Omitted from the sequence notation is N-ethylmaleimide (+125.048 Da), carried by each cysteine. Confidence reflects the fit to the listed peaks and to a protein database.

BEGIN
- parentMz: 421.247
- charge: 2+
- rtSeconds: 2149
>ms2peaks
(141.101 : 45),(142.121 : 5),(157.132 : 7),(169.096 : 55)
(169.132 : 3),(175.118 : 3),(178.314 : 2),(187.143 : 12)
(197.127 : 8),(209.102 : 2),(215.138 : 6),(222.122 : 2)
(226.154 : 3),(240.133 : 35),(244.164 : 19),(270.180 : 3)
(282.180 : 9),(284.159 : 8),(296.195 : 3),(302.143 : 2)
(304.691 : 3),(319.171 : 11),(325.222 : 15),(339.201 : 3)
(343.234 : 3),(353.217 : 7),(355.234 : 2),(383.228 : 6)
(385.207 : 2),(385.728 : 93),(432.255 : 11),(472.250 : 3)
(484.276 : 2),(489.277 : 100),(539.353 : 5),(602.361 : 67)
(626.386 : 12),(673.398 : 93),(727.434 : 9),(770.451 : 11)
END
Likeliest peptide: APAIGLGSR (prob. 99%)
Mods: none
Elemental formula: C36H64N12O11
Intensity explained: 82%
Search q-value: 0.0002
Neutral mass: 840.479 Da
Order not shown by the fragments: G7-S8
Interpreted peaks: [(141.101, "a2"), (169.096, "b2"), (175.118, "y1"), (222.122, "b3-H2O"), (240.133, "b3"), (282.180, "internal PAI"), (302.143, "y3-NH3"), (319.171, "y3"), (325.222, "a4"), (339.201, "internal PAIG"), (353.217, "b4"), (355.234, "internal AIGL"), (385.728, "y8++"), (432.255, "y4"), (472.250, "y5-NH3"), (489.277, "y5"), (602.361, "y6"), (673.398, "y7"), (770.451, "y8")]
Another precursor seems to contribute: ITSPVVPK (2+, m/z 420.76): b2 215.138, y2 244.164, y3 343.234, y5 539.353, y6 626.386, y7 727.434

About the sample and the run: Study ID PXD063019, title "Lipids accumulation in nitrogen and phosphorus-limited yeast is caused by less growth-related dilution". Species in the dataset: Yarrowia lipolytica and Rhodotorula toruloides. Conditions of this sample: strain: IFO0880; material: cells; method: label-free data-dependent acquisition, Orbitrap Fusion Lumos. Digestion of the proteins employed trypsin. The experiment used HCD for fragmentation.